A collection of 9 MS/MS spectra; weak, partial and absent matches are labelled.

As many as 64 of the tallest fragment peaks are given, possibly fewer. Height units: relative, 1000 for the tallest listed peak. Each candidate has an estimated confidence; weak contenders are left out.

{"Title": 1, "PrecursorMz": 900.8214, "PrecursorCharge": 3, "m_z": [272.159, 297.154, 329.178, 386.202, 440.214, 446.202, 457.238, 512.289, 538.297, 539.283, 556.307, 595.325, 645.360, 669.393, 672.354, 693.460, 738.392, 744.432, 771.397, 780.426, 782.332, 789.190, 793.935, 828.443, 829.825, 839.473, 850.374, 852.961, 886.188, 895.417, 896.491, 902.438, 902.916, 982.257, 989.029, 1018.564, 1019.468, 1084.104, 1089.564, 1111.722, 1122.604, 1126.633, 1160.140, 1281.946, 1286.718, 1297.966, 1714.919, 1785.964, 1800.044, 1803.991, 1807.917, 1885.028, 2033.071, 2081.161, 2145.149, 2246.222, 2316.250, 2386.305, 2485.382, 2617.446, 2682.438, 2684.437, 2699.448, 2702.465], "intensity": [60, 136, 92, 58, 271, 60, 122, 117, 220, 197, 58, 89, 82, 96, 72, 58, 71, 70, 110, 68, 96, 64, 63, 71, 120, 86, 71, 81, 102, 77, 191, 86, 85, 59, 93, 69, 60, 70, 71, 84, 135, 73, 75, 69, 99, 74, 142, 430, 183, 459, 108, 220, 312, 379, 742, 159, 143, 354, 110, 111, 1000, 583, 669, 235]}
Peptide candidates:
- QSVAAVLM[Oxidation]VAQLTQRPVHIC[Carbamidomethyl]HVAR (strong, 90%)
Mods: oxidation on M8 and carbamidomethylation on C20; Theoretical neutral mass: 2699.4476 Da; Source protein: Multifunctional protein CAD (Cad, B2RQC6); Protein's organism: Mus musculus
Peak identities: 2145.149 = y18; 1785.964 = y15; 2081.161 = y18-CH4SO; 2386.305 = y21; 440.214 = b5-NH3; 1885.028 = y16; 538.297 = b6-H2O; 539.283 = b6-NH3; 896.491 = b17-NH3^2+; 1714.919 = y14; 297.154 = b3-H2O; 1122.604 = y19^2+; 457.238 = b5; 2485.382 = y22; 1286.718 = y23^2+; 669.393 = b7; 793.935 = y13^2+; 446.202 = internal M[Oxidation]VAQ; 556.307 = b6; 386.202 = b4

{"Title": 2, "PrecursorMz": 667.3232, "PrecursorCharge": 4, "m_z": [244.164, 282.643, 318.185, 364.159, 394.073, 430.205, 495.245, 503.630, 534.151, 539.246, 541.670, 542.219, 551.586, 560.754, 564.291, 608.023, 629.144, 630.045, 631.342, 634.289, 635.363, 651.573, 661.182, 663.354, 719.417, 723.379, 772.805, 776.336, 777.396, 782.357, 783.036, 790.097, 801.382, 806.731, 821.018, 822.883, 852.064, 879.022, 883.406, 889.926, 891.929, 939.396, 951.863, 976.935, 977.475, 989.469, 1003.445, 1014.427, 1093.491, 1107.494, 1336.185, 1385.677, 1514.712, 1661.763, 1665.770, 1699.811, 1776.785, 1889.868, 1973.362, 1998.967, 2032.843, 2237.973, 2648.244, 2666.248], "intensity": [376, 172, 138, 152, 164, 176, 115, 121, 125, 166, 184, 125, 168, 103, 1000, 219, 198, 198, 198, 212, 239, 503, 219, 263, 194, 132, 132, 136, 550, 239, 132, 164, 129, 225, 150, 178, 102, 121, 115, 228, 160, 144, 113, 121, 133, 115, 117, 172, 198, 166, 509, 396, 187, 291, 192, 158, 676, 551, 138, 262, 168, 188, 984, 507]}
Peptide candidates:
- LAHGGQVNLDM[Oxidation]EDHRDEDFVKPK (strong, 90%)
Mods: oxidation on M11; Theoretical neutral mass: 2665.2555 Da; Source protein: NSFL1 cofactor p47 (Nsfl1c, Q9CZ44); Protein's organism: Mus musculus
Peak identities: 564.291 = b6; 1776.785 = y14; 1889.868 = y15; 777.396 = b8; 2666.248 = precursor; 1385.677 = y11; 244.164 = y2; 1661.763 = y13; 663.354 = b7; 782.357 = y20^3+; 635.363 = a7; 1514.712 = y12; 822.883 = y13-NH3^2+; 282.643 = b6^2+; 1107.494 = y18-NH3^2+; 977.475 = y8

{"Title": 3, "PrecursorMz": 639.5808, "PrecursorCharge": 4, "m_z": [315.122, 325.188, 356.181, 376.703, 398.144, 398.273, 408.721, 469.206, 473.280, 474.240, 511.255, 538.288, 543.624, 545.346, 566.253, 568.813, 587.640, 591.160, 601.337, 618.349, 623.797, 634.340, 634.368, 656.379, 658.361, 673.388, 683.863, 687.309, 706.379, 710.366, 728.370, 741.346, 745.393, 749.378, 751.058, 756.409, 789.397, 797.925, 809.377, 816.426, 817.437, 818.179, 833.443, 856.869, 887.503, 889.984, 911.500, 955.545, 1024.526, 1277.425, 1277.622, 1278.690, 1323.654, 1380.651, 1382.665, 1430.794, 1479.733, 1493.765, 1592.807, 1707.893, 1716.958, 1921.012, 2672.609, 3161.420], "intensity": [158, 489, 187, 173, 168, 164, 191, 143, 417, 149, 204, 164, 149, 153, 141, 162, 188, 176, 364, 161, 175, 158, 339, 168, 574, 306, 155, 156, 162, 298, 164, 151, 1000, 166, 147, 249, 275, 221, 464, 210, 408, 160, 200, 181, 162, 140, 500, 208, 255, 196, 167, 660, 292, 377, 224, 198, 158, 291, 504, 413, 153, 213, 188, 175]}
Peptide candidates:
- LHGSGDLEAWEKGVLFASGQNLAR (strong, 90%)
Mods: none; Theoretical neutral mass: 2554.2928 Da; Source protein: Cytosol aminopeptidase (Lap3, Q9CPY7); Protein's organism: Mus musculus
Peak identities: 745.393 = y7; 658.361 = y6; 1592.807 = b15; 809.377 = b8; 473.280 = y4; 1380.651 = b13; 601.337 = y5; 1323.654 = b12; 816.426 = y8; 408.721 = y8^2+; 398.273 = internal KGVL; 728.370 = y7-NH3; 1479.733 = b14

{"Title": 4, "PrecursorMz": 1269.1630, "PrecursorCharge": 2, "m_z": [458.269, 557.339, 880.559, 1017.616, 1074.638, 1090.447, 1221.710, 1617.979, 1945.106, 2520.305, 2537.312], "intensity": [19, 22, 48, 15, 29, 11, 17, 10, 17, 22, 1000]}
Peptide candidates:
- DYNNSYYGLILFGHPLLVSVPR (strong, 90%)
Mods: none; Theoretical neutral mass: 2536.3114 Da; Source protein: Ubiquitin carboxyl-terminal hydrolase 11 (Usp11, Q99K46); Protein's organism: Mus musculus
Peak identities: 2537.312 = precursor; 880.559 = y8; 1074.638 = y10; 557.339 = y5; 458.269 = y4; 1221.710 = y11; 1017.616 = y9; 1090.447 = b9; 1617.979 = y15

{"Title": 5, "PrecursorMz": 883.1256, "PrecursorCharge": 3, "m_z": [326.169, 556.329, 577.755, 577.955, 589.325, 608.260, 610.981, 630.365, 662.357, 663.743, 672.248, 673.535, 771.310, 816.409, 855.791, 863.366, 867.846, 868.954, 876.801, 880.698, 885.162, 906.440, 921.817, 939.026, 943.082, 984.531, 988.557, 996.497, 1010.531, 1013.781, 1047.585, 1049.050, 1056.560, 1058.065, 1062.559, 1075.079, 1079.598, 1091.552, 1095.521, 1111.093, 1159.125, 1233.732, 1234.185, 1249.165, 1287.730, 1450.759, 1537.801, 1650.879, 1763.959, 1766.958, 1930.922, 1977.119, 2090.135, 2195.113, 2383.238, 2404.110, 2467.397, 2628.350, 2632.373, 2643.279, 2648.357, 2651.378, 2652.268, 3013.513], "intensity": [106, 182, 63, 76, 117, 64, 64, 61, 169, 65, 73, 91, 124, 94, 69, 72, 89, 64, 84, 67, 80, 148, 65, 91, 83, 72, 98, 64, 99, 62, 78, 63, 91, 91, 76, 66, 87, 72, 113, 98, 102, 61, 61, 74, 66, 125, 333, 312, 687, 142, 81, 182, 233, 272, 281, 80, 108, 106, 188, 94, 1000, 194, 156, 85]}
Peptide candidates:
- YTYEDVLLLSQFIRPYGGM[Oxidation]LPR (strong, 90%)
Mods: oxidation on M19; Theoretical neutral mass: 2646.3516 Da; Source protein: Large ribosomal subunit protein mL66 (Mrps18a, Q99N85); Protein's organism: Mus musculus
Peak identities: 1763.959 = y15; 1537.801 = y13; 1650.879 = y14; 2383.238 = y20; 906.440 = y8; 1450.759 = y12; 771.310 = b6; 988.557 = y17^2+; 939.026 = y16^2+; 1062.559 = y9; 672.248 = b5

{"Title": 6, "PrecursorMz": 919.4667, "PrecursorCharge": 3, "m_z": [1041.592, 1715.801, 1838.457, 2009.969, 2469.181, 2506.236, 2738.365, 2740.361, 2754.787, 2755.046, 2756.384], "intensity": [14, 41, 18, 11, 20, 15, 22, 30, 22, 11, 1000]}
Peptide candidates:
- HLFVHIGHANHSYSDPLLESVDIR (weak, 60%)
- another sequence or form (weak, 40%)
Peak identities: 2756.384 = precursor; 1715.801 = b15; 2469.181 = b22; 2506.236 = y22; 1041.592 = y9; 2009.969 = y18

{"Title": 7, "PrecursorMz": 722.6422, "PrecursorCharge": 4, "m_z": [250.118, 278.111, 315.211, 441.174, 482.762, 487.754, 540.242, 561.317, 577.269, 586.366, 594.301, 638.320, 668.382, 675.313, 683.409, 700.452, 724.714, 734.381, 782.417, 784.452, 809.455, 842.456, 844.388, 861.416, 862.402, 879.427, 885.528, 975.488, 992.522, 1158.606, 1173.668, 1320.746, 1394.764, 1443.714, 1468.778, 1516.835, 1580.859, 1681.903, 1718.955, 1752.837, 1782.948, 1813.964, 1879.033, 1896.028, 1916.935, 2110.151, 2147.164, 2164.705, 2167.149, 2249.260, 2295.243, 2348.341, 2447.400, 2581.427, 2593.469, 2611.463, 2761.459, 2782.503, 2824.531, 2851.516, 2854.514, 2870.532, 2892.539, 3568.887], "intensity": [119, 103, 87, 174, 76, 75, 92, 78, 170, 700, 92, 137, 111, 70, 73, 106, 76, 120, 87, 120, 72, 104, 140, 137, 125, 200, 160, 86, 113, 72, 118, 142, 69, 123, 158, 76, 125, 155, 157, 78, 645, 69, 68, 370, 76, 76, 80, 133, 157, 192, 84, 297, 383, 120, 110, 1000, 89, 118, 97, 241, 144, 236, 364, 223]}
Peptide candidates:
- QLGAHSPSTLLTTLM[Oxidation]FFNTKYFLLK (strong, 90%)
Mods: oxidation on M15; Theoretical neutral mass: 2886.5354 Da; Source protein: Transcriptional regulator QRICH1 (Qrich1, Q3UA37); Protein's organism: Mus musculus
Peak identities: 1782.948 = y14; 1896.028 = y15; 879.427 = b9; 577.269 = b6-NH3; 1718.955 = y14-CH4SO; 1681.903 = y13; 1320.746 = y10; 861.416 = b9-H2O; 862.402 = b9-NH3; 1580.859 = y12; 734.381 = y11^2+; 1173.668 = y9; 992.522 = b10; 594.301 = b6; 782.417 = y12-NH3^2+; 975.488 = b10-NH3; 561.317 = y13^3+; 2110.151 = y17; 487.754 = b10-H2O^2+; 683.409 = y5; 1879.033 = y15-NH3

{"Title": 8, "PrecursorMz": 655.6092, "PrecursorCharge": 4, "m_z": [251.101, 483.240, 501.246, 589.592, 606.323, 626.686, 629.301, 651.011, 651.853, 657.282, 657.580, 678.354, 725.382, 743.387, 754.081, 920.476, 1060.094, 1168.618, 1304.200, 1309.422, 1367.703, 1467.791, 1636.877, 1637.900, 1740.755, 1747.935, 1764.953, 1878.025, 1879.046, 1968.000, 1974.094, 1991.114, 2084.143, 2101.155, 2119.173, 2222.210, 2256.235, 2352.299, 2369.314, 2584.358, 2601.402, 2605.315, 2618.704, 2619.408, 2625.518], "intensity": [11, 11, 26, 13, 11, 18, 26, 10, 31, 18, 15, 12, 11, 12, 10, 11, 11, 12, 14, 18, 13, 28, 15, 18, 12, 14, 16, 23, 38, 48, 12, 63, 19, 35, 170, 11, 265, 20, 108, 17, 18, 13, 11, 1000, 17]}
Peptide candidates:
- SYLHQILQGIVFC[Carbamidomethyl]HSRRVLHR (strong, 90%)
Mods: carbamidomethylation on C13; Theoretical neutral mass: 2618.4128 Da
Peak identities: 2619.408 = precursor; 2256.235 = y18; 2119.173 = y17; 2369.314 = y19; 1991.114 = y16; 2101.155 = y17-H2O; 629.301 = b5; 501.246 = b4; 1878.025 = y15; 2352.299 = y19-NH3; 626.686 = y15^3+; 1764.953 = y14; 1636.877 = y13; 1747.935 = y14-NH3; 1367.703 = y10; 1974.094 = y16-NH3; 1060.094 = y17^2+; 483.240 = b4-H2O; 251.101 = b2; 725.382 = y11-NH3^2+

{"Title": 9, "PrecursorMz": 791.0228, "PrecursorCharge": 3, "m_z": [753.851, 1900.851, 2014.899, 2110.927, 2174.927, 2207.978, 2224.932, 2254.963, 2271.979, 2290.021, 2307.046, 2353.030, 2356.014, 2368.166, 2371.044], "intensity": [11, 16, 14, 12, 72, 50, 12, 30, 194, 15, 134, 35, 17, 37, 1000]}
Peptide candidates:
- VPC[Carbamidomethyl]NTM[Oxidation]FGSQHQM[Oxidation]DVAFLEK (strong, 90%)
Mods: carbamidomethylation on C3, oxidation on M6 and oxidation on M13; Theoretical neutral mass: 2370.0443 Da; Source protein: Pyridoxal-dependent decarboxylase domain-containing protein 1 (Pdxdc1, Q99K01); Protein's organism: Mus musculus
Peak identities: 2371.044 = precursor; 2271.979 = y19; 2174.927 = y18; 2207.978 = y19-CH4SO; 2254.963 = y19-NH3; 1900.851 = y16; 2014.899 = y17; 2224.932 = b19; 2110.927 = y18-CH4SO

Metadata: The sample comes from Mus musculus. Proximity-biotinylated lysates (1 mg) digested with LysC/trypsin; biotinylated peptides enriched with anti-biotin antibody beads; C18 Stage tips; nanoElute C18 90 min gradient; timsTOF Pro positive mode PASEF. The peptides come from proteins digested with trypsin. The instrument was timsTOF Pro. Peaks come from MaxQuant's processed lists, in which most multiply charged fragments are given as 1+.